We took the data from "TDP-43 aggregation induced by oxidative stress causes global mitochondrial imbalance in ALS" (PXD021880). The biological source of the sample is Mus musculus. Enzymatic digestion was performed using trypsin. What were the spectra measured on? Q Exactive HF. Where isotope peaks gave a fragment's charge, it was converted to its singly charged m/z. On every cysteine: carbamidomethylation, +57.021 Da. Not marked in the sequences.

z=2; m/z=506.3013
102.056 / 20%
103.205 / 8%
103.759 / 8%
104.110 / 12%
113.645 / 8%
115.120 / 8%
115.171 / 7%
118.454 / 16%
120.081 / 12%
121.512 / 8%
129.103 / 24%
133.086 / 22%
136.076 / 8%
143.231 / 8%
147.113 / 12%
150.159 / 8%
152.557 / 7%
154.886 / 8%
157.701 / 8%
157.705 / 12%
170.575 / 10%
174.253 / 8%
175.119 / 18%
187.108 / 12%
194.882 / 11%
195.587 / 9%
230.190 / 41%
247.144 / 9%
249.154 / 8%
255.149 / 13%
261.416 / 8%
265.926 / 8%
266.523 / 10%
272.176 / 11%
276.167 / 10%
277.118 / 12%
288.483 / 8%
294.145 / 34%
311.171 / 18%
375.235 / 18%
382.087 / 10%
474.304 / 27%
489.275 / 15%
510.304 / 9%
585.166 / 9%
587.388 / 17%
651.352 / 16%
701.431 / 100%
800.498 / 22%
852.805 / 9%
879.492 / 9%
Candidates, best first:
* NPVNLVVTR, 99%
Precursor mass error: +0.8 ppm
Explained intensity: 35%
Bond coverage: 7 of 8
Residues the ladder does not order: N1-P2
Ion assignments: y1 175.12, y2 276.17, b3-NH3 294.15, b3 311.17, y3 375.24, y4 474.30, y5 587.39, y6 701.43, y7 800.50